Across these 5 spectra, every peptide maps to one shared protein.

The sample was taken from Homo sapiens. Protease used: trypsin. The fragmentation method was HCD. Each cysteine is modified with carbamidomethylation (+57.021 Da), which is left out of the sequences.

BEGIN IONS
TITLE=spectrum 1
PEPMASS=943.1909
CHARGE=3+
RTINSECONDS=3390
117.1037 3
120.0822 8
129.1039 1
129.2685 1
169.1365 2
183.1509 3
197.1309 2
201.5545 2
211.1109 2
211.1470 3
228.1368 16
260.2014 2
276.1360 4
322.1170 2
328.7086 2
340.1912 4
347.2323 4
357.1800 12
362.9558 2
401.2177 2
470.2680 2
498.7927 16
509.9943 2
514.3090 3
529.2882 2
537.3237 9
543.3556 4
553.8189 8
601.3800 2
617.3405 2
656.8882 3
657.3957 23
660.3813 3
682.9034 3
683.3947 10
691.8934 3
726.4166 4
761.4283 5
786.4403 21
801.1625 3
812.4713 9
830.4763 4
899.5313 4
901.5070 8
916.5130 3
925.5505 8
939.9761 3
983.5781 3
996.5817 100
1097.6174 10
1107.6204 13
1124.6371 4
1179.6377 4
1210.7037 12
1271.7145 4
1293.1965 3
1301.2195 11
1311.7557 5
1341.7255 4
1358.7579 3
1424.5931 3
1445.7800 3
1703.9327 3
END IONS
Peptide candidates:
1. VQELFQRPVLTASSFQPIEGGPVSLK, 99%
Fragment annotation:
- 120.0822: imm(F)
- 129.1039: y(1)-18
- 169.1365: internal-PV-28
- 183.1509: internal-PI-28
- 197.1309: internal-PV
- 211.1109: b(2)-17
- 211.1470: internal-PI
- 228.1368: b(2)
- 260.2014: y(2)
- 276.1360: internal-FQ
- 340.1912: internal-PIE
- 347.2323: y(3)
- 357.1800: b(3)
- 470.2680: b(4)
- 498.7927: y(10)(2+)
- 543.3556: y(5)
- 553.8189: y(11)-18(2+)
- 617.3405: b(5)
- 657.3957: y(7)
- 682.9034: b(12)-18(2+)
- 683.3947: b(12)-17(2+)
- 691.8934: b(12)(2+)
- 726.4166: b(13)-18(2+)
- 786.4403: y(8)
- 899.5313: y(9)
- 901.5070: b(7)
- 916.5130: b(16)(2+)
- 996.5817: y(10)
- 1097.6174: b(9)
- 1107.6204: y(11)-17
- 1124.6371: y(11)
- 1179.6377: y(22)(2+)
- 1210.7037: b(10)
- 1271.7145: y(12)
- 1311.7557: b(11)
- 1341.7255: y(13)-17
- 1358.7579: y(13)
- 1445.7800: y(14)
- 1703.9327: b(15)

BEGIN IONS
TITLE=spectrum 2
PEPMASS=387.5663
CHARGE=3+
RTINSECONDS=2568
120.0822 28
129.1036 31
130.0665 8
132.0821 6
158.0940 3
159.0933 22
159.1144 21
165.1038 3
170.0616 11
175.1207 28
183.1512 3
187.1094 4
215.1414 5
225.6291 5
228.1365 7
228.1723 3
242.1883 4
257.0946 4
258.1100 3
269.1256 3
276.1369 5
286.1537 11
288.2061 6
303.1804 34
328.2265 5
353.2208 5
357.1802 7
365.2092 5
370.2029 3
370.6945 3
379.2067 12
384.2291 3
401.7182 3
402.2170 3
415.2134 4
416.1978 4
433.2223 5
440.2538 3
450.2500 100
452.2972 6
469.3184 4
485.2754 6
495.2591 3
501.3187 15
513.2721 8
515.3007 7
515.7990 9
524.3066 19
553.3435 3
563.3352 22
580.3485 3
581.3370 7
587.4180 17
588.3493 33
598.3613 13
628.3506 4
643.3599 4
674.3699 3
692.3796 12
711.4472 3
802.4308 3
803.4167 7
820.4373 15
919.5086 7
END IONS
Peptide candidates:
1. IKVQELFQR, 99%
Fragment annotation:
- 120.0822: imm(F)
- 158.0940: y(1)-17
- 175.1207: y(1)
- 225.6291: y(3)(2+)
- 228.1365: internal-VQ
- 228.1723: internal-KV
- 242.1883: b(2)
- 258.1100: internal-QE
- 276.1369: internal-FQ
- 286.1537: y(2)-17
- 303.1804: y(2)
- 357.1802: internal-VQE
- 401.7182: y(6)-18(2+)
- 433.2223: y(3)-17
- 450.2500: y(3)
- 469.3184: b(4)
- 485.2754: b(8)-17(2+)
- 515.3007: y(8)-18(2+)
- 524.3066: y(8)(2+)
- 563.3352: y(4)
- 580.3485: b(5)-18
- 581.3370: b(5)-17
- 598.3613: b(5)
- 674.3699: y(5)-18
- 692.3796: y(5)
- 711.4472: b(6)
- 802.4308: y(6)-18
- 803.4167: y(6)-17
- 820.4373: y(6)
- 919.5086: y(7)

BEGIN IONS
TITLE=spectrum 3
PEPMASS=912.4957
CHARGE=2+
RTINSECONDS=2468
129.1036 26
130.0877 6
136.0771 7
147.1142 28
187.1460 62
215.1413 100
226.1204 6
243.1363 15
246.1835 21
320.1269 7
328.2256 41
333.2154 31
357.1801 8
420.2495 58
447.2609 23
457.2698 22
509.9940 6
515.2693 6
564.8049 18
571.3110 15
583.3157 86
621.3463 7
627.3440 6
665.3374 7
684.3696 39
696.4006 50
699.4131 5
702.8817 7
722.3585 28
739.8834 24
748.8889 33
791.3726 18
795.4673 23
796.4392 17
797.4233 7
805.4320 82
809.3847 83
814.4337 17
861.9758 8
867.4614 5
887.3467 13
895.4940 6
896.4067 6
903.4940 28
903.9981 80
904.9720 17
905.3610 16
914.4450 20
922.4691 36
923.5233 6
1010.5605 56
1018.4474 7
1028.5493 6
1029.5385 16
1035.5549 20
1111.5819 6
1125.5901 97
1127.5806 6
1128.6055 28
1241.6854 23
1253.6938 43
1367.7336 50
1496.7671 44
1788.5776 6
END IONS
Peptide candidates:
1. TLLENKDSQVIYSSVK, 99%
Fragment annotation:
- 129.1036: y(1)-18
- 130.0877: y(1)-17
- 136.0771: imm(Y)
- 147.1142: y(1)
- 187.1460: a(2)
- 215.1413: b(2)
- 243.1363: internal-LE
- 246.1835: y(2)
- 328.2256: b(3)
- 333.2154: y(3)
- 357.1801: internal-LEN
- 420.2495: y(4)
- 457.2698: b(4)
- 515.2693: b(9)(2+)
- 564.8049: b(10)(2+)
- 571.3110: b(5)
- 583.3157: y(5)
- 621.3463: b(11)(2+)
- 627.3440: y(11)(2+)
- 684.3696: y(12)(2+)
- 696.4006: y(6)
- 699.4131: b(6)
- 702.8817: b(12)(2+)
- 739.8834: y(13)-18(2+)
- 748.8889: y(13)(2+)
- 795.4673: y(7)
- 805.4320: y(14)(2+)
- 814.4337: b(7)
- 861.9758: y(15)(2+)
- 903.4940: p-18(2+)
- 923.5233: y(8)
- 1010.5605: y(9)
- 1029.5385: b(9)
- 1111.5819: b(10)-17
- 1125.5901: y(10)
- 1128.6055: b(10)
- 1241.6854: b(11)
- 1253.6938: y(11)
- 1367.7336: y(12)
- 1496.7671: y(13)

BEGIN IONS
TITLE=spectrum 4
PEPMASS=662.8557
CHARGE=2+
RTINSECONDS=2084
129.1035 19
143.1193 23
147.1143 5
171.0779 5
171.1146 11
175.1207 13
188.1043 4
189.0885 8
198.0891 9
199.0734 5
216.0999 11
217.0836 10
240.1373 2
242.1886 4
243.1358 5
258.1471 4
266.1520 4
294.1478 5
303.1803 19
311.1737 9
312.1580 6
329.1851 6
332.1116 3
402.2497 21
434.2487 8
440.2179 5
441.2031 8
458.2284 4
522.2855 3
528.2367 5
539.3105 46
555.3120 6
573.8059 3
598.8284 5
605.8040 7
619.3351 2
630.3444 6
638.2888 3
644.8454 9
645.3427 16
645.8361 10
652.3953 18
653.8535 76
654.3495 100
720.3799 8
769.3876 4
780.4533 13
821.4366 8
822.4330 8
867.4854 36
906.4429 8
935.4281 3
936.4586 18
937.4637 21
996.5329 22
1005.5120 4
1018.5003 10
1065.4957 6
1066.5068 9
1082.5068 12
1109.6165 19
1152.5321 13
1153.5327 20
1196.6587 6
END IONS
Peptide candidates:
1. QSLQ[Deamidated]SQIHVQR, 99%
Fragment annotation:
- 175.1207: y(1)
- 188.1043: a(2)
- 189.0885: internal-Q[Deamidated]S-28
- 198.0891: b(2)-18
- 199.0734: b(2)-17
- 216.0999: b(2)
- 217.0836: internal-Q[Deamidated]S
- 243.1358: internal-LQ[Deamidated]
- 303.1803: y(2)
- 311.1737: b(3)-18
- 312.1580: b(3)-17
- 329.1851: b(3)
- 402.2497: y(3)
- 434.2487: y(7)(2+)
- 440.2179: b(4)-18
- 441.2031: b(4)-17
- 458.2284: b(4)
- 522.2855: y(4)-17
- 528.2367: b(5)-17
- 539.3105: y(4)
- 555.3120: y(9)(2+)
- 598.8284: y(10)(2+)
- 652.3953: y(5)
- 653.8535: p-18(2+)
- 654.3495: p-17(2+)
- 780.4533: y(6)
- 867.4854: y(7)
- 906.4429: b(8)-17
- 996.5329: y(8)
- 1005.5120: b(9)-17
- 1109.6165: y(9)
- 1196.6587: y(10)

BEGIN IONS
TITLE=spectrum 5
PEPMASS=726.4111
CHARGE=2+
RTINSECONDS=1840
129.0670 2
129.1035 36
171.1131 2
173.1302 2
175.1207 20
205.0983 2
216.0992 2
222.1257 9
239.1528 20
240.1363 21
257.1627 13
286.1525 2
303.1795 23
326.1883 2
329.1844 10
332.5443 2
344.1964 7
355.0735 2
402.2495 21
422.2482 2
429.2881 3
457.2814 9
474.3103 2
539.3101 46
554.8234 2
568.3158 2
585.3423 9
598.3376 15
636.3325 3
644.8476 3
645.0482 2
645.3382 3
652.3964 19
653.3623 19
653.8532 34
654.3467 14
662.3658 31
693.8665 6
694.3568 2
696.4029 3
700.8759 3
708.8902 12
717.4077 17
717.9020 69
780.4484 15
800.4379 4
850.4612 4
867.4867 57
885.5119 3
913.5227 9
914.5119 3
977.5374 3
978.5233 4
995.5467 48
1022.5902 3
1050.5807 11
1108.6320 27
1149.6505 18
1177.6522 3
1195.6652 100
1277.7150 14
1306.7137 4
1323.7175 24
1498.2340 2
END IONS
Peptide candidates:
1. KQSLQSQIHVQR, 99%
Fragment annotation:
- 175.1207: y(1)
- 216.0992: internal-QS
- 239.1528: b(2)-18
- 240.1363: b(2)-17
- 257.1627: b(2)
- 286.1525: y(2)-17
- 303.1795: y(2)
- 326.1883: b(3)-18
- 329.1844: internal-QSL
- 344.1964: b(3)
- 402.2495: y(3)
- 429.2881: a(4)
- 457.2814: b(4)
- 539.3101: y(4)
- 554.8234: y(9)(2+)
- 568.3158: b(5)-17
- 585.3423: b(5)
- 598.3376: y(10)(2+)
- 652.3964: y(5)
- 653.3623: y(11)-18(2+)
- 653.8532: y(11)-17(2+)
- 662.3658: y(11)(2+)
- 717.4077: p-18(2+)
- 717.9020: p-17(2+)
- 780.4484: y(6)
- 800.4379: b(7)
- 850.4612: y(7)-17
- 867.4867: y(7)
- 913.5227: b(8)
- 977.5374: y(8)-18
- 978.5233: y(8)-17
- 995.5467: y(8)
- 1022.5902: a(9)
- 1050.5807: b(9)
- 1108.6320: y(9)
- 1149.6505: b(10)
- 1177.6522: y(10)-18
- 1195.6652: y(10)
- 1277.7150: b(11)
- 1323.7175: y(11)

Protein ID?
Fc receptor-like protein 2 (FCRL2, Q96LA5).

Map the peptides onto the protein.
IKVQELFQR (100-108), VQELFQRPVLTASSFQPIEGGPVSLK (102-127), KQSLQSQIHVQR (188-199), QSLQSQIHVQR (189-199), TLLENKDSQVIYSSVK (491-506).

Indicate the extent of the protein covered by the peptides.
56 of the 508 residues, or 11%.